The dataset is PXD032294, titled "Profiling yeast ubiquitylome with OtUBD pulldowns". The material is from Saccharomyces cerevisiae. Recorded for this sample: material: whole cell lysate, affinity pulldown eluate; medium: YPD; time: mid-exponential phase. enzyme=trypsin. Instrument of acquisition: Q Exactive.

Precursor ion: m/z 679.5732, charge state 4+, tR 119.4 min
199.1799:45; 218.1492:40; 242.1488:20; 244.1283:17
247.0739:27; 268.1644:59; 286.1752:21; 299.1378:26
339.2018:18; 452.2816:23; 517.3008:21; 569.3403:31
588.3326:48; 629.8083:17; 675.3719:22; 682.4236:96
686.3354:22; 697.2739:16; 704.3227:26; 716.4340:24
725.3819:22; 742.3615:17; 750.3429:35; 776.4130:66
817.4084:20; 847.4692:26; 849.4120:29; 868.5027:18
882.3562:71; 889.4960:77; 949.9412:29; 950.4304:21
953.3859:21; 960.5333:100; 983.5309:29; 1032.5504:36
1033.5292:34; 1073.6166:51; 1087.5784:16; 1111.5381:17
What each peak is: y2 218.1492, y5 517.3008, y6 588.3326, y7 725.3819, y11 1111.5381, y12^2 629.8083, y18^2 949.9412, b2 247.0739, b6 704.3227, b7 817.4084
Peptide: MDTDKLISEAESHFSQGNHAEAVAK (0.90)
Modified residues: none
Precursor error: +1.1 ppm
Backbone bonds with an ion: 9 of 24
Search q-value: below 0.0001
Organism: Saccharomyces cerevisiae